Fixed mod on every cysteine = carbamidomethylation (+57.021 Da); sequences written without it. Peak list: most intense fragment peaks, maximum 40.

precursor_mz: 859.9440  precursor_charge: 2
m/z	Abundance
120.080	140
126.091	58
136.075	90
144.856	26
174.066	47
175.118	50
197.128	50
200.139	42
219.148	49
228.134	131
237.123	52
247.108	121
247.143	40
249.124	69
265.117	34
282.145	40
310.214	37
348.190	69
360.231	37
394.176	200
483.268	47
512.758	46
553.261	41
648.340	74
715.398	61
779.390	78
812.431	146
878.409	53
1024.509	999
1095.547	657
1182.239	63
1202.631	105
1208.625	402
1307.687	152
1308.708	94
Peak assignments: 175.12 is y1 +R; 812.43 is y6; 1024.51 is y8 +PD; 512.76 is y8^2; 1095.55 is y9 +A; 1208.63 is y10 +L; 1307.69 is y11 +V; 265.12 is b2 +YT; 247.11 is b2-H2O; 394.18 is b3-H2O; 237.12 is a2; 219.15 is internal-FV-CO; 247.14 is internal-FV; 249.12 is internal-TF; 348.19 is internal-TFV; 120.08 is immonium F; 136.08 is immonium Y
Sequence: YTFVLAPDELFFTR
Certainty: almost certain, 99%
Molecular formula: C84H119N17O22
Calculated mass: 1717.8716 Da
Error: +1.1 ppm
Protein's organism: Staphylococcus aureus
Observed mass: 1717.873 Da
Residues whose order the peaks leave open: Y1-T2, P7-D8, E9-T13

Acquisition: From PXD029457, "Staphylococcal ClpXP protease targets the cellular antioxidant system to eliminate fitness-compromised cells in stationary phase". Sample source (organism): Staphylococcus aureus. The peptides result from digestion with trypsin. Acquisition instrument: Orbitrap Fusion Lumos.